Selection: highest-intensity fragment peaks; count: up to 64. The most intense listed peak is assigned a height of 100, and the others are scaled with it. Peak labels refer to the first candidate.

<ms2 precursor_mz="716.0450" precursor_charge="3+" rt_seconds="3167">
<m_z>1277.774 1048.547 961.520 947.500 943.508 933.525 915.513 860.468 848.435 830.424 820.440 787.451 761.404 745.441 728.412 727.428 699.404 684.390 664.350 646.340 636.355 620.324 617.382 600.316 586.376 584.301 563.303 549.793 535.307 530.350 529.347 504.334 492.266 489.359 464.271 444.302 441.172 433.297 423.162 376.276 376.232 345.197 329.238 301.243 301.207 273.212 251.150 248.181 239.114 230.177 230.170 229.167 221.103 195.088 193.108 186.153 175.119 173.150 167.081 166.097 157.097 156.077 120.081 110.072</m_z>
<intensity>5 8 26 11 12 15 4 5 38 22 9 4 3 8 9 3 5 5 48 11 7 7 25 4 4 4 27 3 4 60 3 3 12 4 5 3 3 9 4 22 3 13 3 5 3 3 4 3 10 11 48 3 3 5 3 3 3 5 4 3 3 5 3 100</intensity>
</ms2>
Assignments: 376.276 -> y1; 433.297 -> y2; 530.350 -> y3; 617.382 -> y4; 745.441 -> y5; 860.468 -> y6; 947.500 -> y7; 1048.547 -> y8; 345.197 -> b1; 492.266 -> b2; 563.303 -> b3; 664.350 -> b4; 761.404 -> b5; 848.435 -> b6; 961.520 -> b7; 549.793 -> b8(2+); 600.316 -> b9(2+); 727.428 -> y5-H2O; 728.412 -> y5-NH3; 584.301 -> y9-H2O(2+); 646.340 -> b4-H2O; 830.424 -> b6-H2O; 943.508 -> b7-H2O; 464.271 -> a2; 535.307 -> a3; 636.355 -> a4; 820.440 -> a6; 933.525 -> a7; 221.103 -> internal HT-H2O; 239.114 -> internal HT; 251.150 -> internal LH; 441.172 -> internal HTSD; 110.072 -> imm. H; 120.081 -> imm. F; 230.170 -> cleaved tag
Proposed peptide: (+229.16)-DFATPSLHTSDQSPGK(+229.16), almost certain, 99%
Theoretical neutral mass: 2145.1108 Da
Error: +1.1 ppm
Share of listed intensity explained: 84%
Bond coverage: 15 of 15
Organism: Homo sapiens
Observed mass: 2145.113 Da
Order not fixed by the main ion series: none

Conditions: Organism: Homo sapiens. Sample details: run type: fraction series; material: cells; fraction: 7. The digest was prepared with trypsin. Spectra were recorded on Q Exactive HF using HCD fragmentation.